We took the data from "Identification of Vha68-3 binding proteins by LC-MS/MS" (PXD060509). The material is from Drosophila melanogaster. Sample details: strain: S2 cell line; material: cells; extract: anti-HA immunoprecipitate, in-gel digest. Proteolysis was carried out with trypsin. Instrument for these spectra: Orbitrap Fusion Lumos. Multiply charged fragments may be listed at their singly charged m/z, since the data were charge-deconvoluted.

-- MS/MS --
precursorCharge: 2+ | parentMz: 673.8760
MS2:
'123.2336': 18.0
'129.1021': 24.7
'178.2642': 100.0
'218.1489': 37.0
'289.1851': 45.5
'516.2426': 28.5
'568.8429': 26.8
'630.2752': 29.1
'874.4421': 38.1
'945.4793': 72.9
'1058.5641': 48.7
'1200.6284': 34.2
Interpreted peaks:
945.4793 b9
1058.5641 b10
289.1851 y3
874.4421 b8
218.1489 y2
1200.6284 b12
129.1021 y1-H2O
Putative IDs:
- IRGEAEAFAIAAK: 0.90
Modifications: none; Molecular formula: C60H99N17O18; Calculated monoisotopic mass: 1345.7354 Da; Precursor mass error: +1.5 ppm; Bond coverage: 5 of 12; Species: Drosophila melanogaster